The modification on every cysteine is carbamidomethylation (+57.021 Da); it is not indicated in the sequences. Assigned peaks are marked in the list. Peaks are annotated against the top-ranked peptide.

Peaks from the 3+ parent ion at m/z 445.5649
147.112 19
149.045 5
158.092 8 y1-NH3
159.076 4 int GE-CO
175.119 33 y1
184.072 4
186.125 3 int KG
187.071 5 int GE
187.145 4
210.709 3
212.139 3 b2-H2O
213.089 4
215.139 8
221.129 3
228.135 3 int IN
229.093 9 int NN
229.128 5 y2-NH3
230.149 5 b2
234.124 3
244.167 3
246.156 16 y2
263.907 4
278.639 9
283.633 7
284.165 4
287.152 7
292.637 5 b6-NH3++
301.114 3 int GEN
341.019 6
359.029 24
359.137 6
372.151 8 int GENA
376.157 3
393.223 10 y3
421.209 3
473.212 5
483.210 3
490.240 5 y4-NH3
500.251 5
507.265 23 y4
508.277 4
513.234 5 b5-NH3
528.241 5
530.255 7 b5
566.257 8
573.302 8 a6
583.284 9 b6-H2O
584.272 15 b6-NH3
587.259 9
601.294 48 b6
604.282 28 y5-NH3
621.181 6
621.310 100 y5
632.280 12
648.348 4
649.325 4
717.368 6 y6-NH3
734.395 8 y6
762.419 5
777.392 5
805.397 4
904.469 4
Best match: TKGENAINNFAR [99%]
PTMs: none
Mass error: -0.7 ppm
Explained intensity: 64%
Cleavages seen: 8 of 11
Neutral mass: 1333.673 Da
Cleavage: one end was not made by the enzyme
Stretches of unproven order: T1-K2, G3-N5

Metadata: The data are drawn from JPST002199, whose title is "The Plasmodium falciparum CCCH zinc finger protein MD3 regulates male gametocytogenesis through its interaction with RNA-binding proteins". Experimental condition: organism: Plasmodium falciparum. Enzyme: trypsin. The experiment used HCD for fragmentation.